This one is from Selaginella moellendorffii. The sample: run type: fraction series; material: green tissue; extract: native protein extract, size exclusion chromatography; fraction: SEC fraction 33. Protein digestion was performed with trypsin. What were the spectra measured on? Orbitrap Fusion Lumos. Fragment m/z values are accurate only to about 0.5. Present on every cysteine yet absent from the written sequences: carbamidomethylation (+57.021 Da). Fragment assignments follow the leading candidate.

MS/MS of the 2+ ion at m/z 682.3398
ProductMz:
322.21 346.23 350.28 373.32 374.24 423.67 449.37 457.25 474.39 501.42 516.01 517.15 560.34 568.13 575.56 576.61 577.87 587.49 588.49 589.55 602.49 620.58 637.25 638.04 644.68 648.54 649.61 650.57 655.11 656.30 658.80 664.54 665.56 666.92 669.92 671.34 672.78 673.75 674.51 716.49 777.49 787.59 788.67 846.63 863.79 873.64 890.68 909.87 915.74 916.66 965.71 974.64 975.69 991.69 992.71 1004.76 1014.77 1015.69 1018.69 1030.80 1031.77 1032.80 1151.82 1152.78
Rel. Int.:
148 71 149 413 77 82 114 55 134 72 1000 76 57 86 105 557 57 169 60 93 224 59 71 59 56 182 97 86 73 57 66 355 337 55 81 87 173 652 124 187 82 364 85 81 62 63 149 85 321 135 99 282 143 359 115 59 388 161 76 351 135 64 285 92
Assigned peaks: {"y3": 346.23, "y4": 474.39, "y5": 587.49, "y6": 716.49, "y7": 787.59, "y8": 915.74, "y9": 1014.77, "y10²⁺": 589.55, "b2": 350.28, "b3": 449.37, "b5": 648.54, "b6": 777.49, "b7": 890.68, "b8": 1018.69, "b4-NH3": 560.34, "b7-NH3": 873.64, "a2": 322.21, "a5": 620.58, "parent-H2O²⁺": 673.75, "y5 13C": 588.49, "b5 13C": 649.61, "y7 13C": 788.67, "y8 13C": 916.66, "y9 13C": 1015.69}
Putative peptide: WYVQAELQNGR
Posterior probability: 0.99
Molecular formula: C61H90N18O18
Explained intensity: 37%
Cleavages seen: 8 of 10
Precursor neutral mass: 1362.665 Da
Residues whose order the peaks leave open: N9-R11